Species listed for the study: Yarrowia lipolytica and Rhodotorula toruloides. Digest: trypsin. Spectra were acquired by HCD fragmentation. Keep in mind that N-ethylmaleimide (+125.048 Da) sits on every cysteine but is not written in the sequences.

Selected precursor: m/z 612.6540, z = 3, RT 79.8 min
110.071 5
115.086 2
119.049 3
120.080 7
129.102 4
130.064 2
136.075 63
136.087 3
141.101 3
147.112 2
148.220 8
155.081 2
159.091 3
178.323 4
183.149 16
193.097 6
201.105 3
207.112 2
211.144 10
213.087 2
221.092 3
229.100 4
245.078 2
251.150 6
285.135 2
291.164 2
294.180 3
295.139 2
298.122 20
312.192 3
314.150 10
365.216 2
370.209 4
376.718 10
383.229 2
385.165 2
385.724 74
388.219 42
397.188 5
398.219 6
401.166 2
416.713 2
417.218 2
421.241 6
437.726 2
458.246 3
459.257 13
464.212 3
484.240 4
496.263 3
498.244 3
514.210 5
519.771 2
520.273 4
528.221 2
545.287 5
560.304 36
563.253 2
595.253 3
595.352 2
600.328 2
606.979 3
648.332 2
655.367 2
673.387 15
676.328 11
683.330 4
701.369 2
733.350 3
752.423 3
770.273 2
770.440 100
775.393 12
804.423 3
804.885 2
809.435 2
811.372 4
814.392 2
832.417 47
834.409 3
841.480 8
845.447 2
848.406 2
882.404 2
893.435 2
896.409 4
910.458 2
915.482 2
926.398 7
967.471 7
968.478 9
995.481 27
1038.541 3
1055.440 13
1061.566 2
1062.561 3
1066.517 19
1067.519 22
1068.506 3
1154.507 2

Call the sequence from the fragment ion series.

The precursor has m/z 612.6540 and charge 3+, which gives a neutral mass of 1834.940 Da.

Reading the y ions from the C-terminus, with water plus a proton (19.018) as the start:
y1 147.112: +128.094 = K
y3 291.164: +144.052 = a gap (could be G + S, in either order)
y4 388.219: +97.055 = P
y5 459.257: +71.038 = A
y6 560.304: +101.047 = T
y7 673.387: +113.083 = L/I
y8 770.440: +97.053 = P
y9 841.480: +71.040 = A
y11 1061.566: +220.086 = a gap (could be G + Y, in either order)
Last y ion to whole peptide (MH+): 774.38 = a gap (residues unknown)

The b ions, taken from the N-terminus, build up from a proton (1.007):
b2 251.150: +250.143 = a gap (could be H + L/I, in either order)
b3 398.219: +147.069 = F
b4 545.287: +147.068 = F
b5 676.328: +131.041 = M
b6 775.393: +99.065 = V
b7 832.417: +57.024 = G
b8 995.481: +163.064 = Y
b9 1066.517: +71.036 = A

What the steps support is {250.143}FFMVGYAPLTAP{144.052}K; they leave the rest open. L stands for leucine or isoleucine, which have the same mass.

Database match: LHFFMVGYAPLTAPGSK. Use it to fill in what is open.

LH accounts for the 250.143 gap (calc. 250.143).
GS accounts for the 144.052 gap (calc. 144.053).
The peptide's calculated mass is 1834.944 Da.

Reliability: 0.99
Labelled peaks: {"y1": 147.112, "y3": 291.164, "y4": 388.219, "y5": 459.257, "y6": 560.304, "y7": 673.387, "y8": 770.440, "y8²⁺": 385.724, "y9": 841.480, "y9²⁺": 421.241, "y11": 1061.566, "b2": 251.150, "b3": 398.219, "b4": 545.287, "b5": 676.328, "b6": 775.393, "b7": 832.417, "b7²⁺": 416.713, "b8": 995.481, "b8²⁺": 498.244, "b9": 1066.517, "y1-H2O": 129.102, "y4-H2O": 370.209, "y8-H2O": 752.423, "y8-H2O²⁺": 376.718, "a5": 648.332, "a7": 804.423, "prec-NH3³⁺": 606.979, "int PG": 155.081, "int PL-CO": 183.149, "int GY-CO": 193.097, "int PL": 211.144, "int GY": 221.092, "int HF": 285.135, "int PLT-H2O": 294.180, "int PLT": 312.192, "int APLT": 383.229, "imm(H)": 110.071, "imm(F)": 120.080, "imm(Y)": 136.075, "y11 M+1": 1062.561, "b9 M+1": 1067.519}